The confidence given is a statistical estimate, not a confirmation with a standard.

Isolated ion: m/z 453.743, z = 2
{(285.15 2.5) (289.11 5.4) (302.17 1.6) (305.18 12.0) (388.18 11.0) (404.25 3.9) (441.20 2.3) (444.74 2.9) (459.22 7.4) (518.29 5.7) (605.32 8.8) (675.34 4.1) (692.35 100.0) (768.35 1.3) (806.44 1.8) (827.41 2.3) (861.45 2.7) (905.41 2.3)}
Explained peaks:
y3 +ASK	305.18
y4 +V	404.25
y5 +N	518.29
y6 +S	605.32
y7 +S	692.35
b3 +TIS	302.17
precursor-H2O^2+	444.74
int. NVA	285.15
int. SSN	289.11
int. SSNV	388.18
Top hit: TISSNVASK
Confidence: near certain, 99%
Mods: none
Theoretical neutral mass: 905.4818 Da
Explained intensity: 86%
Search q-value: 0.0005
Protein match: Keratin, type II cytoskeletal 2 epidermal (KRT2, P35908)
Termini: one end was not made by the enzyme
Order not shown by the fragments: T1-I2, A7-K9

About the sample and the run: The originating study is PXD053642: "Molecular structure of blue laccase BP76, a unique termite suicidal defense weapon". The sample analysed here came from Neocapritermes taracua. The digestion used trypsin. Mass spectrometer: timsTOF SCP.